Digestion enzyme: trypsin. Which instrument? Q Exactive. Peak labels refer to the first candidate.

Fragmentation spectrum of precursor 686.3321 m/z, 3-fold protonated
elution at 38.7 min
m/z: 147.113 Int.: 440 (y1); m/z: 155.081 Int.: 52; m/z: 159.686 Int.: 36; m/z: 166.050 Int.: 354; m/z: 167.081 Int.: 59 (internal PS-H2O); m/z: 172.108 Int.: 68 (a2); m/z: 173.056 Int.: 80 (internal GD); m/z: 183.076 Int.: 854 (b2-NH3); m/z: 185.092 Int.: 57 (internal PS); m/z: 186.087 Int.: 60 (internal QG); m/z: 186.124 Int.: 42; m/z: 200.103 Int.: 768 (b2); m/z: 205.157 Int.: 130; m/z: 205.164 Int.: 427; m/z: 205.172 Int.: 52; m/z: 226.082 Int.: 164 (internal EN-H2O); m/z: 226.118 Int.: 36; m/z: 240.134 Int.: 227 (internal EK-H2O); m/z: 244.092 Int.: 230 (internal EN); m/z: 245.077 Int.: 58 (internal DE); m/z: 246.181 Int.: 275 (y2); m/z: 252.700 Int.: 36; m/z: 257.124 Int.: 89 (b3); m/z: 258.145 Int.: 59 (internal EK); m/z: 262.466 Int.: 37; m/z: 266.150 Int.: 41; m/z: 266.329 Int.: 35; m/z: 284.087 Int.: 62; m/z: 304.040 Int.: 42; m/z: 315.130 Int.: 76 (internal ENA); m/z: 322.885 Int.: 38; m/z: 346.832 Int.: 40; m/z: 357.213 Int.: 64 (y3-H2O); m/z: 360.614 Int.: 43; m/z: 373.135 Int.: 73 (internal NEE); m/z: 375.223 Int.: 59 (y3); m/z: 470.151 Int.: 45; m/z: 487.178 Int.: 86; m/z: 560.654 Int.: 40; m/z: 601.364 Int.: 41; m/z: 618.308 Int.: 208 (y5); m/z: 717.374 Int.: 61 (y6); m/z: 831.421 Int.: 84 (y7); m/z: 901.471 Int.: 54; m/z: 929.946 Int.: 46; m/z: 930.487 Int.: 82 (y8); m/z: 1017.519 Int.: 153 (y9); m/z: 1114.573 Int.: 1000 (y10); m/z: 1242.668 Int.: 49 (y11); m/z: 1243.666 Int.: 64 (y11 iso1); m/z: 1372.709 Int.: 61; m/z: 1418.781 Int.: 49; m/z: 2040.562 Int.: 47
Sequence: AQGDENAEKPSVNVNEEVK, secure
Modified residues: none
Chemical formula: C84H137N25O35
Matched intensity: 73%
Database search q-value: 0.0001